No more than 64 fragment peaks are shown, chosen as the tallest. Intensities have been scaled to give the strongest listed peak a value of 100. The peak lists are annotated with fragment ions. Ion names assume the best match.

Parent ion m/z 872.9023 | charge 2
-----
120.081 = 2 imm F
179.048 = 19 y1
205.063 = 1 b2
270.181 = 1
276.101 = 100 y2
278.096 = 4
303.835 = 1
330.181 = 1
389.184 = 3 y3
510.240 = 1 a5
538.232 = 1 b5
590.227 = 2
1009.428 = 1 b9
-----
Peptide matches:
1. GM[+15.9949]YGIENEVFLSLPC[+57.0215] (0.90)
Modified residues: oxidation on M2 and carbamidomethylation on C15
Elemental formula: C77H117N17O25S2
Theoretical neutral mass: 1743.7848 Da
Cleavages seen: 6 of 14
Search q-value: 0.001
Protein match: L-lactate dehydrogenase B chain (LDHB, P07195)
Neutral mass: 1743.790 Da
Cleavage: one end was not made by the enzyme

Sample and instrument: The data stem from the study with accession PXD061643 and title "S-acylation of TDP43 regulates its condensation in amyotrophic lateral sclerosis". The sample analysed here came from Homo sapiens. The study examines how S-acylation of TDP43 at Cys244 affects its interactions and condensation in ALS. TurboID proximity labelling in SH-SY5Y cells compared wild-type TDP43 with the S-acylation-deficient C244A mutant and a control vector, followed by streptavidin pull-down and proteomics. Experimental condition: strain: SH-SY5Y; material: cells; genotype: TurboID-TDP43 C244A mutant; extract: streptavidin pull-down. Digested with trypsin. Precursors were fragmented using HCD; instrument: Q Exactive.